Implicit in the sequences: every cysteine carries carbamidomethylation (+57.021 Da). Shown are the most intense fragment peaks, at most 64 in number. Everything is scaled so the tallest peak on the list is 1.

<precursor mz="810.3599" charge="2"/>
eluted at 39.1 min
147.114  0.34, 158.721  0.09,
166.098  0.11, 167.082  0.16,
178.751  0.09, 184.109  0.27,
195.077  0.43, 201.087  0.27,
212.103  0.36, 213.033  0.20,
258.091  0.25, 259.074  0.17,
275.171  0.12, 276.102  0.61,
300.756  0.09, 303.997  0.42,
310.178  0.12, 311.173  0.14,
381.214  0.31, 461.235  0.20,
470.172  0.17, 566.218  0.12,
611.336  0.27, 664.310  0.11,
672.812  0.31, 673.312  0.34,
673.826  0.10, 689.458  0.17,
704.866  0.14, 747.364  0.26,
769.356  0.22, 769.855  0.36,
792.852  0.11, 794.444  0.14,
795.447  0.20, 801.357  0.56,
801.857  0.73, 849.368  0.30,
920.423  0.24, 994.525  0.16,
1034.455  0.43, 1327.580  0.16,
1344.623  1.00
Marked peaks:
mz,ion
147.114,y_1
212.103,b_2-CH4SO
258.091,b_2-H2O
259.074,b_2-NH3
275.171,y_3
276.102,b_2
311.173,internal-PNV
461.235,y_5
470.172,b_4-NH3
664.310,y_13-NH3 2+
672.812,y_13 2+
673.312,y_13 2+ isotope
801.357,precursor-H2O 2+
801.857,precursor-NH3 2+
849.368,y_8
920.423,y_9
1034.455,y_10
1327.580,y_13-NH3
1344.623,y_13
Sequences that fit:
1) QM(+15.99)PNVNASWDGEGAK | 0.99
PTMs: oxidation on M2 | Precursor error: +0.4 ppm | Intensity explained: 58% | Protein match: Pyruvate dehydrogenase protein X component (PDHX, P22439) | Taxon: Bos taurus

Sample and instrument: Source organism: Bos taurus. Conditions of this sample: material: hypothalamic arcuate nucleus. Proteins were subjected to digestion with trypsin. Instrument: Q Exactive HF; fragmentation: HCD.